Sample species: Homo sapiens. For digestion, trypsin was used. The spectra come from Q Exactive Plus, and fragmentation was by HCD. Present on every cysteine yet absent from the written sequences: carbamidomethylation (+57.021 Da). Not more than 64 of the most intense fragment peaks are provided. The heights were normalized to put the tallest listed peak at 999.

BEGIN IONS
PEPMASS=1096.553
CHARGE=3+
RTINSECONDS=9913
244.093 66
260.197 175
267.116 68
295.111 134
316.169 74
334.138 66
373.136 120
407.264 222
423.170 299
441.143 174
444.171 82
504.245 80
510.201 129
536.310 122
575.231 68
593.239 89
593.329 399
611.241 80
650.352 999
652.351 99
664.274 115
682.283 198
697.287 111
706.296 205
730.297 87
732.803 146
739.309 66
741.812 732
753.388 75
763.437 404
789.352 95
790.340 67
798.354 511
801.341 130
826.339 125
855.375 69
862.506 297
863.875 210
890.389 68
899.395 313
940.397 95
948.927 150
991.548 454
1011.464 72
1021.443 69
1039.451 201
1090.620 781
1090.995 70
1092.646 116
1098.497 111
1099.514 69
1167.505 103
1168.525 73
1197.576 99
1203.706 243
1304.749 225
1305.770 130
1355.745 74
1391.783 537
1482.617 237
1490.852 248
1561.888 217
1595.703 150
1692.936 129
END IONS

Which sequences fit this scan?
#1 M(ox)FQSTAGSGGVQEDALMAVSTLVEVLGGEFLK: very strong

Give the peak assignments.
244.09 internal GGE; 260.20 y2+; 267.12 a2+; 295.11 b2+; 316.17 internal ALM; 334.14 internal GEF; 373.14 internal QED; 407.26 y3+; 423.17 b3+; 444.17 internal QEDA; 510.20 b4+; 536.31 y4+; 593.24 b5-H2O+; 593.33 y5+; 650.35 y6+; 664.27 b6-H2O+; 682.28 b6+; 739.31 b7+; 763.44 y7+; 826.34 b8+; 862.51 y8+; 940.40 b10+; 991.55 y9+; 1011.46 a11+; 1021.44 b11-H2O+; 1039.45 b11+; 1090.62 y10+; 1167.51 b12+; 1203.71 y11+; 1304.75 y12+; 1391.78 y13+; 1482.62 b15+; 1490.85 y14+; 1561.89 y15+; 1595.70 b16+; 1692.94 y16+

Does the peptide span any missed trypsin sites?
Missed sites: 0.

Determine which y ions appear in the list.
y2, y3, y4, y5, y6, y7, y8, y9, y10, y11, y12, y13, y14, y15 and y16.

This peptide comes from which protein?
Importin subunit beta-1 (KPNB1, Q14974), residues 614 to 645.